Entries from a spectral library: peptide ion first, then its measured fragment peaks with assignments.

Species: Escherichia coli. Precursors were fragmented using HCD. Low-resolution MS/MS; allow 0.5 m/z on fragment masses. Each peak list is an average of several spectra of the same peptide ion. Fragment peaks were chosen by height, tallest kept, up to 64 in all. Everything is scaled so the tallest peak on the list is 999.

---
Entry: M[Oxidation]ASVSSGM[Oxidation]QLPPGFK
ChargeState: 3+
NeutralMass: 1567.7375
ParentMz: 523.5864
peak_mz: [214.2,219.1,273.0,273.8,276.1,286.8,294.3,309.6,337.1,341.9,351.2,355.7,359.3,361.3,374.1,387.1,392.3,399.2,400.8,405.4,406.6,413.5,417.2,424.1,425.8,426.8,430.1,448.4,449.3,455.3,456.4,463.7,469.4,474.2,476.2,501.3,505.3,506.9,520.2,527.6,528.4,532.6,545.4,546.2,547.5,572.3,592.5,596.9,600.3,634.7,636.3,637.3,658.5,659.4,661.8,676.9,678.3,715.5,765.2,769.5,786.5,806.5,912.4,923.5]
h: [40,157,87,128,45,52,53,42,39,72,76,36,90,36,48,61,249,87,80,37,65,46,118,46,41,36,48,356,153,37,70,66,57,51,53,67,47,75,66,179,56,42,999,112,59,60,42,37,64,55,43,44,263,47,35,41,69,168,44,37,77,39,76,38]
ion: [null,"b2",null,null,null,null,"y2",null,null,null,"y3",null,null,null,null,null,"b8^2",null,null,"b4",null,null,null,null,null,null,null,"y4",null,null,null,null,null,"b5-H2O",null,null,null,null,null,null,null,null,"y5",null,null,null,null,null,null,null,"b7",null,"y6","y6+i",null,null,null,null,null,null,"y7",null,null,null]
Confidence: 0.99

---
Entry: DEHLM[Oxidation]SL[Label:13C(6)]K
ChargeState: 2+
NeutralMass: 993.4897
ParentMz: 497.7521
peak_mz: [217.2,235.1,245.2,249.1,251.2,266.3,267.1,312.3,343.9,349.6,353.3,358.5,364.1,365.2,367.4,375.9,382.3,383.2,385.4,399.3,408.4,413.2,423.6,424.3,431.3,432.9,436.3,440.4,445.3,448.2,456.9,465.9,467.3,468.3,479.8,480.7,486.4,488.6,489.3,495.3,500.3,509.1,549.4,550.5,578.4,598.3,613.5,614.4,623.5,642.3,665.3,686.4,698.5,711.3,712.4,729.3,730.3,732.4,733.5,750.5,751.5,760.5,824.5,864.5]
h: [486,114,94,96,77,111,58,142,629,63,104,142,133,69,185,999,455,63,201,196,66,113,65,109,170,94,163,209,116,116,118,885,122,65,96,67,256,110,168,199,172,78,257,68,85,91,413,71,418,203,71,132,60,158,70,253,66,59,144,198,387,94,92,85]
ion: ["a2",null,"b2",null,null,"y2",null,null,null,null,"y3",null,null,null,null,"y6^2","b3","b3+i",null,null,null,null,null,null,null,null,null,"y7^2",null,null,null,null,null,null,null,null,null,null,null,"b4","y4",null,null,null,null,null,"y5",null,null,"b5",null,null,null,"b6-H2O",null,"b6","b6+i","y6-H2O","y6-NH3","y6",null,null,null,null]
Confidence: 0.99

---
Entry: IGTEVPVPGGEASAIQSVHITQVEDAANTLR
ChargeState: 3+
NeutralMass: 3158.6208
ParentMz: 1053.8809
peak_mz: [270.1,272.3,288.2,297.8,355.4,359.2,365.2,369.2,373.2,380.3,383.2,387.2,401.1,402.3,430.4,454.3,455.2,456.1,470.4,472.4,482.3,483.3,500.2,552.3,554.2,574.2,645.4,696.3,726.3,760.5,796.3,807.4,822.2,829.6,831.2,834.3,873.5,913.0,948.0,979.6,1020.8,1045.8,1046.8,1063.0,1064.6,1076.3,1086.4,1127.1,1157.3,1184.6,1217.5,1223.6,1224.3,1232.9,1233.7,1235.1,1235.9,1322.2,1331.0,1331.7,1380.7,1444.9,1458.2,1467.7]
h: [59,58,44,40,37,37,33,33,33,29,76,111,68,35,35,46,57,31,31,116,65,44,109,36,34,43,47,48,29,95,40,31,150,33,30,61,51,31,34,30,32,34,40,59,29,57,30,31,49,51,66,40,68,894,300,135,40,66,999,317,33,38,31,112]
ion: [null,"b3","y2",null,null,null,null,null,null,null,"b4-H2O",null,"b4",null,null,null,null,null,null,"a5","b5-H2O",null,"b5",null,null,"y5","y6","b7",null,"y7",null,null,"y24^3",null,null,null,null,null,"y17^2",null,null,null,null,null,null,null,null,null,null,null,"y11",null,null,"y24^2",null,null,null,null,"y26^2",null,null,"y28^2",null,"y13"]
Confidence: 0.99

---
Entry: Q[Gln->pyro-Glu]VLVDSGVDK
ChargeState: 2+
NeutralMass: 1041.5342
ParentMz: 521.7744
peak_mz: [129.1,130.1,136.0,147.1,156.1,157.1,159.1,171.1,175.0,183.1,185.1,187.1,199.1,207.1,211.0,215.1,226.3,227.1,242.0,243.1,244.1,262.1,283.1,296.2,299.2,300.1,302.0,324.1,328.2,331.1,338.1,342.2,347.1,359.2,360.1,361.2,395.2,399.2,408.2,416.4,417.1,418.1,423.2,458.2,466.3,474.2,491.6,503.2,504.1,505.4,506.2,544.4,572.1,602.4,603.3,620.3,621.3,627.4,701.4,719.4,720.3,832.5,928.6,930.4]
h: [74,74,44,53,44,38,29,24,35,103,220,36,33,38,31,47,24,29,27,42,48,193,31,55,43,36,47,230,38,30,42,29,25,75,24,43,82,30,25,48,51,99,51,29,23,34,27,72,37,282,30,24,24,51,31,999,134,28,23,438,82,74,24,25]
ion: ["y1-H2O","y1-NH3",null,"y1",null,null,null,null,null,"a2",null,null,null,null,"b2",null,null,null,null,null,null,"y2",null,"a3",null,null,null,"b3",null,null,null,null,null,null,null,"y3","a4",null,null,null,null,"y4","b4",null,null,null,null,null,null,"y5","y5+i",null,null,null,null,"y6","y6+i",null,"y7-H2O","y7","y7+i","y8",null,null]
Confidence: 0.99